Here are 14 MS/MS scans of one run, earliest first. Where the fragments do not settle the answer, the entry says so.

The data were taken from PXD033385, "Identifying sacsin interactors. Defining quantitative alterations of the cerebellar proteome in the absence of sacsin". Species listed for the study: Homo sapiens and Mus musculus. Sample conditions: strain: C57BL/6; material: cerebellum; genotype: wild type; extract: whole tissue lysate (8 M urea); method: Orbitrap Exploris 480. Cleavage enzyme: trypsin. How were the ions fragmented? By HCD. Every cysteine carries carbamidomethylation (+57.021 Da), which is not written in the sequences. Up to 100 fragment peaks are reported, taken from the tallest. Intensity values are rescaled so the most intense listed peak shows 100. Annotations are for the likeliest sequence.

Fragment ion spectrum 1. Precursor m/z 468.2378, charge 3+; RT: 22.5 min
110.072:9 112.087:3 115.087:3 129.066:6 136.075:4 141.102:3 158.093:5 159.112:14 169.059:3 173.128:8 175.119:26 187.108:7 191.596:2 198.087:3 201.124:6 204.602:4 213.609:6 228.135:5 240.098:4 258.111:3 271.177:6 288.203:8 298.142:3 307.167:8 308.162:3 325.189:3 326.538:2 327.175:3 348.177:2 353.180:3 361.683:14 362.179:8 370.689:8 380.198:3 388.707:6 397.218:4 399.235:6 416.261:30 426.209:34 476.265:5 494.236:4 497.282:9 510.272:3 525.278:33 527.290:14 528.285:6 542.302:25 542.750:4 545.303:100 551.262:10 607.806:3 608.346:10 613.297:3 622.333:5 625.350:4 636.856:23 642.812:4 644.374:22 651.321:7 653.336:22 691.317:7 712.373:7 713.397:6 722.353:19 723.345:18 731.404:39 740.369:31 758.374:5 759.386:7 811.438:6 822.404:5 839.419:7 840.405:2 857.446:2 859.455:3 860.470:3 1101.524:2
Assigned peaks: {"175.12": "y1 +R", "622.33": "y5", "759.39": "y6 +H", "380.20": "y6 2+", "494.24": "y8 2+ +NN", "1101.52": "y9 +N", "551.26": "y9 2+", "607.81": "y10 2+ +I", "651.32": "y11 2+ +S", "187.11": "b2 +VS", "528.29": "b5 +INN", "158.09": "y1-NH3", "542.75": "y9-NH3 2+", "642.81": "y11-NH3 2+", "510.27": "b5-H2O", "159.11": "a2", "110.07": "imm H", "112.09": "imm R-NH3", "136.08": "imm Y"}
Putative peptide: VSINNNHGNLYR isolated at M+2 (confidence 85%)
Monoisotopic mass: 1399.6957 Da
Protein: Ral guanine nucleotide dissociation stimulator-like 3 (Rgl3, Q3UYI5)
Location: 618-629

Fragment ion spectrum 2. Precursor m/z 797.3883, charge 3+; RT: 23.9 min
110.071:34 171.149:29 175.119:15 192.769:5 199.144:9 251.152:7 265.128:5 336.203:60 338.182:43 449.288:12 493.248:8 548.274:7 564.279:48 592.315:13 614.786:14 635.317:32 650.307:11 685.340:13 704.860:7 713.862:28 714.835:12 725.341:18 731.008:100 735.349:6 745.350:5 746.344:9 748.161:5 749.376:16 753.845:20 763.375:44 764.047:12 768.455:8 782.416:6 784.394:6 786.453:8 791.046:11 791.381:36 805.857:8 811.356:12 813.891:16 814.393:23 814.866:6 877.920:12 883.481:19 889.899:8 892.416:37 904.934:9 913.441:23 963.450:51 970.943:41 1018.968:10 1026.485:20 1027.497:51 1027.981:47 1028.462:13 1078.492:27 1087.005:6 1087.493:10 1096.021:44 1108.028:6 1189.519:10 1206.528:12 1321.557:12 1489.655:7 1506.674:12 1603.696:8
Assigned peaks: {"175.12": "y1 +R", "338.18": "y2 +Y", "564.28": "y4 +PE", "635.32": "y5 +A", "763.38": "y6 +Q", "892.42": "y7 +E", "963.45": "y8 +A", "1078.49": "y9 +D", "1206.53": "y10 +Q", "1321.56": "y11 +D", "725.34": "y12 2+ +K", "1506.67": "y13 +G", "753.85": "y13 2+", "811.36": "y14 2+ +N[Deamidated]", "970.94": "y16 2+ +YR", "1027.50": "y17 2+ +L", "1096.02": "y18 2+ +H", "731.01": "y18 3+", "199.14": "b2 +VV", "336.20": "b3 +H", "449.29": "b4 +L", "768.46": "b6 +YR", "883.48": "b7 +N[Deamidated]", "592.32": "b10 2+ +GKD", "713.86": "b12 2+ +QD", "749.38": "b13 2+ +A", "813.89": "b14 2+ +E", "877.92": "b15 2+ +Q", "913.44": "b16 2+ +A", "1026.49": "b18 2+ +PE", "1108.03": "b19 2+ +Y", "745.35": "y6-H2O", "746.34": "y6-NH3", "1189.52": "y10-NH3", "1489.66": "y13-NH3", "1603.70": "y14-H2O", "1018.97": "y17-NH3 2+", "1087.01": "y18-H2O 2+", "1087.49": "y18-NH3 2+", "704.86": "b12-H2O 2+", "904.93": "b16-NH3 2+", "171.15": "a2", "791.05": "precursor-H2O 3+", "791.38": "precursor-NH3 3+", "251.15": "internal HL", "110.07": "imm H", "814.39": "b14 2+ 13C"}
Putative peptide: VVHLYRN[Deamidated]GKDQDAEQAPEYR isolated at M+1 (confidence 90%)
Monoisotopic mass: 2388.1458 Da
Protein: Myelin-oligodendrocyte glycoprotein (Mog, Q61885)
Location: 75-94

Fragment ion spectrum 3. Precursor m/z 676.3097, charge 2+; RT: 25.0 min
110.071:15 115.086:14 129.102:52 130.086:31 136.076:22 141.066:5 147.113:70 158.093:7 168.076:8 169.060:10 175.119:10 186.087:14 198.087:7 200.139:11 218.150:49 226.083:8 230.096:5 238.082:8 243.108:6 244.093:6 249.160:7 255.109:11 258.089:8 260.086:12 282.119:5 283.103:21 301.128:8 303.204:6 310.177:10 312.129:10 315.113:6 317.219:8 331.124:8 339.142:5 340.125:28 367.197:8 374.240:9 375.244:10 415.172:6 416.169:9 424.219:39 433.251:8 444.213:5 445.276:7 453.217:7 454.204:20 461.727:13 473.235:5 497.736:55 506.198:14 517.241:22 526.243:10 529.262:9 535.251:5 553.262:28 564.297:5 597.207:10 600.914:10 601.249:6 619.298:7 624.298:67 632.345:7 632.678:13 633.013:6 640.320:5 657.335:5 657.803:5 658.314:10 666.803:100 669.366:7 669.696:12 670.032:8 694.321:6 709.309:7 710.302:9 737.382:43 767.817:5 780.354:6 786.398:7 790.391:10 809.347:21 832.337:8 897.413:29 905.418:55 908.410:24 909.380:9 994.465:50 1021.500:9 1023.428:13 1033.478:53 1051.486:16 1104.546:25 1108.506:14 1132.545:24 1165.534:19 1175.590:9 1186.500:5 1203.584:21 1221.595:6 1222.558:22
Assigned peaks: {"147.11": "y1 +K", "310.18": "y2 +Y", "367.20": "y3 +G", "424.22": "y4 +G", "553.26": "y5 +E", "624.30": "y6 +A", "737.38": "y7 +L", "897.41": "y8 +C", "994.47": "y9 +P", "497.74": "y9 2+", "1051.49": "y10 +G", "526.24": "y10 2+", "1108.51": "y11 +G", "1165.53": "y12 +G", "1222.56": "y13 +G", "186.09": "b2 +QG", "243.11": "b3 +G", "454.20": "b6 +GGP", "129.10": "y1-H2O", "130.09": "y1-NH3", "535.25": "y5-H2O", "1033.48": "y10-H2O", "517.24": "y10-H2O 2+", "168.08": "b2-H2O", "169.06": "b2-NH3", "226.08": "b3-NH3", "282.12": "b4-H2O", "283.10": "b4-NH3", "339.14": "b5-H2O", "340.13": "b5-NH3", "597.21": "b7-NH3", "709.31": "b8-H2O", "909.38": "b10-H2O", "1023.43": "b12-H2O", "1186.50": "b13-H2O", "158.09": "a2", "666.80": "precursor-H2O 2+", "230.10": "internal PC-CO", "244.09": "internal EGG", "258.09": "internal PC", "315.11": "internal GPC", "136.08": "imm Y"}
Putative peptide: QGGGGPCLAEGGYK isolated at M+1 (confidence 99%)
Monoisotopic mass: 1349.6034 Da
Protein: Protocadherin Fat 2 (Fat2, Q5F226)
Location: 4285-4298

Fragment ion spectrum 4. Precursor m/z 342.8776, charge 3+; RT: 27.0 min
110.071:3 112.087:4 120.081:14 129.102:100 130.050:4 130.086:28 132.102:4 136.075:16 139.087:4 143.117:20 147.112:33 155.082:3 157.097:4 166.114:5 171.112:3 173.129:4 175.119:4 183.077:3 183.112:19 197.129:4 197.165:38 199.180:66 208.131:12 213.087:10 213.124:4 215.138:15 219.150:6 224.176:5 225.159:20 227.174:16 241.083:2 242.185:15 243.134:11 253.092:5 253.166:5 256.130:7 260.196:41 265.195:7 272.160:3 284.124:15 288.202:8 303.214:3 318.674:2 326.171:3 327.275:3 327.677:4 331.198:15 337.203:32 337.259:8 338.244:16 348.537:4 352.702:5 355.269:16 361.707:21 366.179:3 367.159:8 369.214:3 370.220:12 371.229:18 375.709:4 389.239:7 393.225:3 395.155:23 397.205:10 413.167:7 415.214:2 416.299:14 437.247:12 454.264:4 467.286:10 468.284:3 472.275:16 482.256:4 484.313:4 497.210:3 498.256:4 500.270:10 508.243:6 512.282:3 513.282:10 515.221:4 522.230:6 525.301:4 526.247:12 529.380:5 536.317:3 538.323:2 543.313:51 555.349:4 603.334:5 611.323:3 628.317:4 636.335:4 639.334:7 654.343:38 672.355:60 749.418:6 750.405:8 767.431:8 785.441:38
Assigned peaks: {"147.11": "y1 +K", "260.20": "y2 +L", "389.24": "y3 +E", "472.28": "y4 +T[Dehydrated]", "543.31": "y5 +A", "272.16": "y5 2+", "672.36": "y6 +E", "785.44": "y7 +L", "393.23": "y7 2+", "242.19": "b2 +KL", "355.27": "b3 +L", "484.31": "b4 +E", "555.35": "b5 +A", "767.43": "b7 +T[Dehydrated]E", "129.10": "y1-H2O", "130.09": "y1-NH3", "371.23": "y3-H2O", "454.26": "y4-H2O", "525.30": "y5-H2O", "654.34": "y6-H2O", "327.68": "y6-H2O 2+", "224.18": "b2-H2O", "225.16": "b2-NH3", "337.26": "b3-H2O", "338.24": "b3-NH3", "467.29": "b4-NH3", "538.32": "b5-NH3", "749.42": "b7-H2O", "750.41": "b7-NH3", "375.71": "b7-NH3 2+", "327.28": "a3", "337.20": "precursor-NH3 3+", "155.08": "internal AT[Dehydrated]", "199.18": "internal LL-CO", "213.09": "internal T[Dehydrated]E", "215.14": "internal LE-CO", "227.17": "internal LL", "243.13": "internal LE", "284.12": "internal EAT[Dehydrated]", "326.17": "internal T[Dehydrated]EL", "397.21": "internal LEAT[Dehydrated]", "413.17": "internal EAT[Dehydrated]E"}
Putative peptide: KLLEAT[Dehydrated]ELK (confidence 85%)
Monoisotopic mass: 1025.6121 Da
Error: -1.1 ppm

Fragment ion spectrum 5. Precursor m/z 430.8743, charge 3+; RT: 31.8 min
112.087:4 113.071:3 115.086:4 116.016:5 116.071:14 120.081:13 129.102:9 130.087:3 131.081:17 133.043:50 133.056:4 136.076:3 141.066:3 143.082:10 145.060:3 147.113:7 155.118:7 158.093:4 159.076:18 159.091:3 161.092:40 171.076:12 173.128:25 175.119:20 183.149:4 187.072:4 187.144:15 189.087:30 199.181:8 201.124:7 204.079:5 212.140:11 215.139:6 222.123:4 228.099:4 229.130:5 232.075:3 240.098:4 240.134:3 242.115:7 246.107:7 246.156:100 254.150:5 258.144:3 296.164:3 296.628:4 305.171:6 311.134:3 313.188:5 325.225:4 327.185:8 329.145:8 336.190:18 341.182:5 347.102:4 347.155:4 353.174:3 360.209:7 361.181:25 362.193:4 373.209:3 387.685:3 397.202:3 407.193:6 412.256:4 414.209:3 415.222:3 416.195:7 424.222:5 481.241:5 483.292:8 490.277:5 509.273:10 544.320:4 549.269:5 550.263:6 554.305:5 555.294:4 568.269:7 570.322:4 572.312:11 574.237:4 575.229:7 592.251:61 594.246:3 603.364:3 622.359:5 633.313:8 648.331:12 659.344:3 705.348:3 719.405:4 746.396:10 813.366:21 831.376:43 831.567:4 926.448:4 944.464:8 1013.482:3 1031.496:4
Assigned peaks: {"175.12": "y1 +R", "246.16": "y2 +A", "361.18": "y3 +D", "592.25": "y5 +CA", "296.63": "y5 2+", "353.17": "y6 2+ +L", "387.69": "y7 2+ +S[Dehydrated]", "831.38": "y8 +G", "416.20": "y8 2+", "944.46": "y9 +I", "1031.50": "y10 +S", "189.09": "b2 +TS", "347.16": "b4 +AS", "158.09": "y1-NH3", "229.13": "y2-NH3", "414.21": "y4-H2O", "574.24": "y5-H2O", "575.23": "y5-NH3", "813.37": "y8-H2O", "407.19": "y8-H2O 2+", "926.45": "y9-H2O", "1013.48": "y10-H2O", "171.08": "b2-H2O", "242.12": "b3-H2O", "329.15": "b4-H2O", "568.27": "b7-H2O", "161.09": "a2", "131.08": "internal SA-CO", "141.07": "internal SA-H2O", "159.08": "internal SA", "173.13": "internal SI-CO", "187.07": "internal AD", "201.12": "internal SI", "204.08": "internal CA-CO", "222.12": "internal IGS[Dehydrated]-H2O", "228.10": "internal SAS-H2O", "232.08": "internal CA", "240.13": "internal IGS[Dehydrated]", "246.11": "internal SAS", "258.14": "internal SIG", "347.10": "internal CAD", "112.09": "imm R-NH3", "133.04": "imm C(cam)"}
Putative peptide: TSASIGS[Dehydrated]LCADAR (confidence 85%)
Monoisotopic mass: 1289.6034 Da
Error: -1.8 ppm

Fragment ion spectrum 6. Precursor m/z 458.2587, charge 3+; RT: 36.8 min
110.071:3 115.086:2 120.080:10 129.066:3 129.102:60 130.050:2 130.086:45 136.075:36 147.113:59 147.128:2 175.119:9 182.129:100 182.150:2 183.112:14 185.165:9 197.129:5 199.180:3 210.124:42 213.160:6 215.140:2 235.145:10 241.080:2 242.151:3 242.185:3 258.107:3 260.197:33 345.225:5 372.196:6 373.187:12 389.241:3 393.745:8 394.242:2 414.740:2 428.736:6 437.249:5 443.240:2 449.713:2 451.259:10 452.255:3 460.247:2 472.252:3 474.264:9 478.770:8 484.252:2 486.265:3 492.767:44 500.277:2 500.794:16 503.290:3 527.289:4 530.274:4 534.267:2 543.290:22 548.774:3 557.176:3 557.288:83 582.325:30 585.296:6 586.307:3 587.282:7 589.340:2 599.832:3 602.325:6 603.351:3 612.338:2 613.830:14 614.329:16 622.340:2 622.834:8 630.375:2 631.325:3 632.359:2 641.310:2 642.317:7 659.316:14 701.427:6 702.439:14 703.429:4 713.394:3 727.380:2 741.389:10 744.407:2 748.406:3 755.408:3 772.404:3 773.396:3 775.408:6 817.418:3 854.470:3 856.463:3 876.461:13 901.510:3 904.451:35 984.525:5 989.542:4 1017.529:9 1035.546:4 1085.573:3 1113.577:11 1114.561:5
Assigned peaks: no ion series assigned
Putative peptide: not identified

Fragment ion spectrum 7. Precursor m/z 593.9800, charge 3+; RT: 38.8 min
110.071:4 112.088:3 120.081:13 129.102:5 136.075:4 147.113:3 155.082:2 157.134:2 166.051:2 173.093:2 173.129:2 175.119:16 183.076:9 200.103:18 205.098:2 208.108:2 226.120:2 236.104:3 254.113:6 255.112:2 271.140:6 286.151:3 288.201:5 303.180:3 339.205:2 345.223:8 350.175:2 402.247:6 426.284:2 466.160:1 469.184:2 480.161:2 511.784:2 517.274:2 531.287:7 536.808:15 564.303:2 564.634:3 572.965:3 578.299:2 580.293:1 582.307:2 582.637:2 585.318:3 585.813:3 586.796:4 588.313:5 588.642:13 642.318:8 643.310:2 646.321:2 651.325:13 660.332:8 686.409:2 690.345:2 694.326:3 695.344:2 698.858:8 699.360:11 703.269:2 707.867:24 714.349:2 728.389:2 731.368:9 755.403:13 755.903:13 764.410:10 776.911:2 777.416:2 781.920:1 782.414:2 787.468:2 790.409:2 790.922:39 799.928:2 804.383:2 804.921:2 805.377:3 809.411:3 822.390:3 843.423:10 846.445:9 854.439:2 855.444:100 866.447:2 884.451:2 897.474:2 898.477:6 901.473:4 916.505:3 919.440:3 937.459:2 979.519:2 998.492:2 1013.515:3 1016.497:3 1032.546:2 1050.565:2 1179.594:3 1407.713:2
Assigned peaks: no ion series assigned
Putative peptide: unassigned

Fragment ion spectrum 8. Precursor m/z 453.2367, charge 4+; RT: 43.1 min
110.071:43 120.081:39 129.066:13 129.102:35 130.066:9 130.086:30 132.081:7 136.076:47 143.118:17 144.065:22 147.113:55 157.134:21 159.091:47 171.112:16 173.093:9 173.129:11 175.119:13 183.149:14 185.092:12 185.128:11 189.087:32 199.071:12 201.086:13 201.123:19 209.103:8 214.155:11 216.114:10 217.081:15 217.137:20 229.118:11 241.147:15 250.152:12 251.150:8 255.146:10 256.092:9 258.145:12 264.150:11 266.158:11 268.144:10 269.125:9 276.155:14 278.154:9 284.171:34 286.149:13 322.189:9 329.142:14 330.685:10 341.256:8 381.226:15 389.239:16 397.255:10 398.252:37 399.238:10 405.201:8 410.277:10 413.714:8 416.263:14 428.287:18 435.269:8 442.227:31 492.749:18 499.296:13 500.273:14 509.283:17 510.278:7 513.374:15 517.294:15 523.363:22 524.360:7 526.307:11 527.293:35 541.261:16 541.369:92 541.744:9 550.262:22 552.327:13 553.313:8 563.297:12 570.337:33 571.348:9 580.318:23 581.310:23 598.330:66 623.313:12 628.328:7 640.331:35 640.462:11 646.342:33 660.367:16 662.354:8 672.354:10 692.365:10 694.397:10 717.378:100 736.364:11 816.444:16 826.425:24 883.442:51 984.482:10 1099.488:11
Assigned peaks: {"147.11": "y1 +K", "284.17": "y2 +H", "397.26": "y3 +L", "826.43": "y6 +WNE", "413.71": "y6 2+", "883.44": "y7 +G", "442.23": "y7 2+", "984.48": "y8 +T", "492.75": "y8 2+", "550.26": "y9 2+ +D", "286.15": "b2 +Q[Deamidated]R", "399.24": "b3 +L", "527.29": "b4 +Q", "264.15": "b4 2+", "598.33": "b5 +A", "129.10": "y1-H2O", "130.09": "y1-NH3", "623.31": "y5-NH3", "405.20": "y6-NH3 2+", "541.26": "y9-H2O 2+", "541.74": "y9-NH3 2+", "268.14": "b2-H2O", "269.13": "b2-NH3", "381.23": "b3-H2O", "509.28": "b4-H2O", "255.15": "b4-H2O 2+", "580.32": "b5-H2O", "581.31": "b5-NH3", "694.40": "b6-NH3", "499.30": "a4", "570.34": "a5", "398.25": "internal RLQ", "110.07": "imm H", "159.09": "imm W"}
Putative peptide: Q[Deamidated]RLQALDTGWNELHK (confidence 85%)
Monoisotopic mass: 1808.9169 Da
Error: +0.4 ppm

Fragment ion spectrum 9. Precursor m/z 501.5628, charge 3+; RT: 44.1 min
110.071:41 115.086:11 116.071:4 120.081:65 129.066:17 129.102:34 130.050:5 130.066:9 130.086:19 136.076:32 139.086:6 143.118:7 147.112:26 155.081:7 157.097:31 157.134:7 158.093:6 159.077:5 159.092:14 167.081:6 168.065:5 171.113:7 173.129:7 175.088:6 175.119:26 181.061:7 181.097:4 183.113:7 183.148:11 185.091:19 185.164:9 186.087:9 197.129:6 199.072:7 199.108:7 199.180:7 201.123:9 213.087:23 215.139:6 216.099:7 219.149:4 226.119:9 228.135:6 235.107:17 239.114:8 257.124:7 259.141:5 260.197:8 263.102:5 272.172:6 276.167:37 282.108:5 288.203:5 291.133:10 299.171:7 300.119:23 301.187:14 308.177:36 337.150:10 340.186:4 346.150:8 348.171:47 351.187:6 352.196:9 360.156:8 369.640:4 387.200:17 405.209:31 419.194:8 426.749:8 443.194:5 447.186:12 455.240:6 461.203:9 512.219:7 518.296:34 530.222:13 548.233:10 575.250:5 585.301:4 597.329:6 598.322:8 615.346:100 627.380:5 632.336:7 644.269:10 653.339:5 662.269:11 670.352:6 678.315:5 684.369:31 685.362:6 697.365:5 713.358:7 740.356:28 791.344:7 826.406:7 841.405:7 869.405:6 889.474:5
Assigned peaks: {"175.12": "y1 +R", "276.17": "y2 +T", "405.21": "y3 +E", "518.30": "y4 +L", "615.35": "y5 +P", "308.18": "y5 2+", "841.41": "y7 +EN[Ammonia-loss]", "185.09": "b2 +SP", "300.12": "b3 +D", "447.19": "b4 +F", "548.23": "b5 +T", "158.09": "y1-NH3", "259.14": "y2-NH3", "387.20": "y3-H2O", "597.33": "y5-H2O", "598.32": "y5-NH3", "299.17": "y5-H2O 2+", "348.17": "y6-NH3 2+", "167.08": "b2-H2O", "282.11": "b3-H2O", "530.22": "b5-H2O", "644.27": "b6-H2O", "157.10": "a2", "419.19": "a4", "213.09": "internal PD", "216.10": "internal TN", "235.11": "internal DF-CO", "263.10": "internal DF", "340.19": "internal PLE", "360.16": "internal PDF", "461.20": "internal PDFT", "120.08": "imm F"}
Putative peptide: SPDFTNEN[Ammonia-loss]PLETR (confidence 70%); SPDFTN[Ammonia-loss]ENPLETR (confidence 5%)
Localization is not certain.

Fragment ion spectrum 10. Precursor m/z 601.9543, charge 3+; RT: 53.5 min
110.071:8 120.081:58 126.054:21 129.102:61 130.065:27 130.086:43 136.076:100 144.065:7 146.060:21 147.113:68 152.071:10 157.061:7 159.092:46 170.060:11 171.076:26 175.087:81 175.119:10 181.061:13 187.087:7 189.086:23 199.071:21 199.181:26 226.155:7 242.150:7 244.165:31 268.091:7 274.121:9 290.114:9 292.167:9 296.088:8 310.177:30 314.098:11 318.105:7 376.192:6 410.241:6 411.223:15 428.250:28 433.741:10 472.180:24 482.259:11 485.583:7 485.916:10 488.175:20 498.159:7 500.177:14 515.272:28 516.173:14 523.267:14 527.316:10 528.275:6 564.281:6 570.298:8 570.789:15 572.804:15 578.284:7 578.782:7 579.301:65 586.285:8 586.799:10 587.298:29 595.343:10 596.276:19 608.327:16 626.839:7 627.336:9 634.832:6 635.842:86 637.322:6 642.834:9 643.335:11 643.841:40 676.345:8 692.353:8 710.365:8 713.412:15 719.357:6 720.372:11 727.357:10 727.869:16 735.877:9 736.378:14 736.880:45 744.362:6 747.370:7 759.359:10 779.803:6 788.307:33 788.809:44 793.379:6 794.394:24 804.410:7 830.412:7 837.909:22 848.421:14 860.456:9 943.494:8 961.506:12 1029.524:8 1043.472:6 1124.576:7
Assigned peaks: {"147.11": "y1 +K", "310.18": "y2 +Y", "411.22": "y3 +T", "482.26": "y4 +A", "595.34": "y5 +L", "710.37": "y6 +D", "433.74": "y7 2+ +R", "515.27": "y8 2+ +Y", "579.30": "y9 2+ +Q", "635.84": "y10 2+ +L", "736.88": "y11 2+ +W[Oxidation]", "794.39": "y12 2+ +D", "837.91": "y13 2+ +S", "129.10": "y1-H2O", "130.09": "y1-NH3", "292.17": "y2-H2O", "570.30": "y9-H2O 2+", "570.79": "y9-NH3 2+", "626.84": "y10-H2O 2+", "727.87": "y11-H2O 2+", "199.07": "b2-H2O", "314.10": "b3-H2O", "516.17": "b4-H2O", "189.09": "a2", "596.28": "precursor-NH3 3+", "242.15": "internal LQ", "290.11": "internal DW[Oxidation]-CO", "318.11": "internal DW[Oxidation]", "136.08": "imm Y", "159.09": "imm W", "627.34": "y10-H2O 2+ 13C"}
Putative peptide: ESDW[Oxidation]LQYRDLATYK (confidence 70%)

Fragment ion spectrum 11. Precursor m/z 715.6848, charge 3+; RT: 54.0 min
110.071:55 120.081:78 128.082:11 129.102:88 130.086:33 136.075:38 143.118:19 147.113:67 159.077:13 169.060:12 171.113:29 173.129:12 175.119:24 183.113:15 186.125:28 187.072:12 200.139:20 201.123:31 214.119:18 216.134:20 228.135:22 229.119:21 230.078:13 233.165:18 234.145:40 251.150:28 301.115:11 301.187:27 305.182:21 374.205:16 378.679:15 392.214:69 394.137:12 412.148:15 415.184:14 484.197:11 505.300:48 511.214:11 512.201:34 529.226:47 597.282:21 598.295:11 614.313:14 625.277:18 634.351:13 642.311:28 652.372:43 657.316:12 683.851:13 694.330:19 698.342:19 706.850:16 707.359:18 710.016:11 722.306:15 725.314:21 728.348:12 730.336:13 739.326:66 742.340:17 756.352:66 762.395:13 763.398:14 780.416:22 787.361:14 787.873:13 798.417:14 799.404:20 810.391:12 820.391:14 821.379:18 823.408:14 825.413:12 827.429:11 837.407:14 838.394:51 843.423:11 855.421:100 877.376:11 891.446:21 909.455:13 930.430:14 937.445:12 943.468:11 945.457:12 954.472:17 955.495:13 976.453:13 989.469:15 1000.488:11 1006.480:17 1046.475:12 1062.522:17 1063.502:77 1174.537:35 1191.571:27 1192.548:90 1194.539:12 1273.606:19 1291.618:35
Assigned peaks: {"147.11": "y1 +K", "234.15": "y2 +S", "305.18": "y3 +A", "392.21": "y4 +S", "505.30": "y5 +I", "652.37": "y6 +F", "1191.57": "y11", "171.11": "b2 +LG", "415.18": "b4 +ED", "529.23": "b5 +N", "642.31": "b6 +I", "756.35": "b7 +N", "855.42": "b8 +V", "129.10": "y1-H2O", "130.09": "y1-NH3", "216.13": "y2-H2O", "374.21": "y4-H2O", "634.35": "y6-H2O", "763.40": "y7-NH3", "1006.48": "y9-NH3", "1062.52": "y10-H2O", "1063.50": "y10-NH3", "1174.54": "y11-NH3", "1273.61": "y12-NH3", "511.21": "b5-H2O", "512.20": "b5-NH3", "625.28": "b6-NH3", "739.33": "b7-NH3", "837.41": "b8-H2O", "838.39": "b8-NH3", "143.12": "a2", "614.31": "a6", "827.43": "a8", "710.02": "precursor-NH3 3+", "159.08": "internal SA", "169.06": "internal E[Dehydrated]G", "173.13": "internal IS-CO", "183.11": "internal IS-H2O", "186.13": "internal NV-CO", "187.07": "internal GE", "200.14": "internal NI-CO", "201.12": "internal IS", "214.12": "internal NV", "228.14": "internal NI", "230.08": "internal DN", "301.12": "internal GNE", "412.15": "internal E[Dehydrated]GNE", "120.08": "imm F"}
Putative peptide: LGEDNINVVE[Dehydrated]GNEQFISASK (confidence 45%); LGEDNINVVEGNE[Dehydrated]QFISASK (confidence 40%)
Localization is not certain.
Protein: Serine protease 1 (PRSS1, P00760)
Location: 73-92

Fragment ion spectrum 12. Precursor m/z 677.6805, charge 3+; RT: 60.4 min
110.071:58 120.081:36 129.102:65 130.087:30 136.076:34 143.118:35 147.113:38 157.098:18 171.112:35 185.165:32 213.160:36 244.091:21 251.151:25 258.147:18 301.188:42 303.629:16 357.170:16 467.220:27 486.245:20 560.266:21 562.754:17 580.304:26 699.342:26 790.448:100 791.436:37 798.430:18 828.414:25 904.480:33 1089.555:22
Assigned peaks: {"467.22": "y3 +YER", "580.30": "y4 +I", "790.45": "y6 +PL", "904.48": "y7 +N", "1089.56": "y9 +NA", "157.10": "b2 +VG", "699.34": "b10", "129.10": "a2", "136.08": "imm Y"}
Putative peptide: VGGGGSGGGLLENANPLIYER isolated at M+1 (confidence 90%)
Monoisotopic mass: 2029.0229 Da
Protein: Cytosolic iron-sulfur assembly component 2B (Ciao2b, Q9D187)
Location: 2-22

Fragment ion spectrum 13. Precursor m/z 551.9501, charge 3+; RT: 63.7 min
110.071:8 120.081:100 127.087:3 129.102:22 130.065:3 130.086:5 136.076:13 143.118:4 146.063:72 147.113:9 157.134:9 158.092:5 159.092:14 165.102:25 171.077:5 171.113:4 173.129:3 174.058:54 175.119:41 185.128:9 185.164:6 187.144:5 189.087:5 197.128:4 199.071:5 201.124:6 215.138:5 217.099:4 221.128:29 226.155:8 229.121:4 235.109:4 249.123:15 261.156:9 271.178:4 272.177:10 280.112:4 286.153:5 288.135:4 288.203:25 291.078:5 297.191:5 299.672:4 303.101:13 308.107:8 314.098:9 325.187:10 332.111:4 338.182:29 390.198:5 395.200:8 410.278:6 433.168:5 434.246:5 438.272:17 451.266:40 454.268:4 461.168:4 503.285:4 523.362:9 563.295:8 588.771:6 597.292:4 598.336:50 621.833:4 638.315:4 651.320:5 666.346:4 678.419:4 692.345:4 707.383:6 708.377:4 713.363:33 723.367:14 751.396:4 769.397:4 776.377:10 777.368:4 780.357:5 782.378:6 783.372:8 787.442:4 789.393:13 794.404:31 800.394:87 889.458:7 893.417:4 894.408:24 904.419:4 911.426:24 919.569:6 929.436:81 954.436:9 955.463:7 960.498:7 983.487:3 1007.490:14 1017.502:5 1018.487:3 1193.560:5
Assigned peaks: {"175.12": "y1 +R", "288.20": "y2 +L", "651.32": "y5 +ED[Dehydrated]H", "780.36": "y6 +E", "894.41": "y7 +N", "1007.49": "y8 +I", "1193.56": "y9 +W", "597.29": "y9 2+", "249.12": "b2 +TF", "158.09": "y1-NH3", "271.18": "y2-NH3", "588.77": "y9-NH3 2+", "638.32": "y10-NH3 2+", "221.13": "a2", "110.07": "imm H", "120.08": "imm F", "159.09": "imm W"}
Putative peptide: TFLVWINEED[Dehydrated]HLR (confidence 45%); TFLVWINEE[Dehydrated]DHLR (confidence 35%); TFLVWINE[Dehydrated]EDHLR (confidence 10%)
Localization is not certain.
Protein: Creatine kinase B-type (Ckb, Q04447)
Location: 224-236

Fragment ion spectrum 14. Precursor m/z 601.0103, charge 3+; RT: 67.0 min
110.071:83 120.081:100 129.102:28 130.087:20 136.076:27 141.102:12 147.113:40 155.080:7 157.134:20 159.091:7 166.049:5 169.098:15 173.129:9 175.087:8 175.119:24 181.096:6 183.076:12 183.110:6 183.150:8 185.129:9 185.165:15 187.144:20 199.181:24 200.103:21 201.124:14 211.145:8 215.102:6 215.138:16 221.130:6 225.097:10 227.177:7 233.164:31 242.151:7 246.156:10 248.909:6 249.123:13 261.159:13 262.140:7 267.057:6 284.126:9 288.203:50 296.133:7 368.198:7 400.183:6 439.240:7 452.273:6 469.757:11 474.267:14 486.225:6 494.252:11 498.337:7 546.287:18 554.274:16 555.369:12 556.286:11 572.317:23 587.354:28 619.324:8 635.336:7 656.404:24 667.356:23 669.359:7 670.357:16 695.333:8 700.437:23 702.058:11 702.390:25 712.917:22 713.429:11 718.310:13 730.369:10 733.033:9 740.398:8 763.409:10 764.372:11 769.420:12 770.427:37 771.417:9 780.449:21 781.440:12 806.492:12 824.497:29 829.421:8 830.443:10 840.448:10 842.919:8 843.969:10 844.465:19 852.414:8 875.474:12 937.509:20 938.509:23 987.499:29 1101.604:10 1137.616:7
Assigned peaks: {"175.12": "y1 +R", "288.20": "y2 +L", "474.27": "y4 +AD", "587.35": "y5 +I", "700.44": "y6 +L", "712.92": "y13 2+", "770.43": "y14 2+ +D", "843.97": "y15 2+ +F", "261.16": "b2 +IF", "987.50": "b9", "494.25": "b9 2+", "233.16": "a2", "120.08": "imm F", "844.47": "y15 2+ 13C"}
Putative peptide: IFDVRNGGQILIADLR isolated at M+1 (confidence 99%)
Monoisotopic mass: 1799.0054 Da